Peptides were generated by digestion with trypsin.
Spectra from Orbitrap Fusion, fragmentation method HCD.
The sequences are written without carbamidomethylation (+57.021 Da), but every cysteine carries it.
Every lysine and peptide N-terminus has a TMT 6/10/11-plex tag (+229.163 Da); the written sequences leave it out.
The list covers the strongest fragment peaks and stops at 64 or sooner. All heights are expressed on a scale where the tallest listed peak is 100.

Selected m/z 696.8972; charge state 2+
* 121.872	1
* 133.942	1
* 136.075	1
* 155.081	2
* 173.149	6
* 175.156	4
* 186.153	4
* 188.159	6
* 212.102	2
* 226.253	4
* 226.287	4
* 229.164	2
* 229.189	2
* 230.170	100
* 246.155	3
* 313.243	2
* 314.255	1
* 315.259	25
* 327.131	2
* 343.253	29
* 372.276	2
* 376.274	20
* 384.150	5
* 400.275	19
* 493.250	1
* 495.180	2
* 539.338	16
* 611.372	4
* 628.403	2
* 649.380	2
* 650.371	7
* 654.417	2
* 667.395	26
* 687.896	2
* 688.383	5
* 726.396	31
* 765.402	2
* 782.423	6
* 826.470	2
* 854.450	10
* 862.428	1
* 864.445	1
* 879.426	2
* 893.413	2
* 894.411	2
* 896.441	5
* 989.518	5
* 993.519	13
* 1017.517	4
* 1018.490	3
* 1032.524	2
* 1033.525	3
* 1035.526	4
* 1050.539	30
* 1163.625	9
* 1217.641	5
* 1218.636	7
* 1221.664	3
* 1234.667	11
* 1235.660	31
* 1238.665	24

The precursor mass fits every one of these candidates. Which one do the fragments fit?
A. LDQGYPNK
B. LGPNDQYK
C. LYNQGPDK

Candidate B: LGPNDQYK.

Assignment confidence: 99%
Peak labels: [(136.075, "Y immonium"), (155.081, "int(GP)"), (212.102, "int(PN)"), (230.170, "whole tag"), (315.259, "a1"), (327.131, "int(PND)"), (343.253, "b1"), (372.276, "a2"), (376.274, "y1"), (384.150, "int(GPND)"), (400.275, "b2"), (539.338, "y2"), (611.372, "b4"), (649.380, "y3-H2O"), (650.371, "y3-NH3"), (667.395, "y3"), (687.896, "prec-H2O^2"), (688.383, "prec-NH3^2"), (726.396, "b5"), (765.402, "y4-NH3"), (782.423, "y4"), (854.450, "b6"), (989.518, "a7"), (993.519, "y6"), (1017.517, "b7"), (1032.524, "y7-H2O"), (1050.539, "y7")]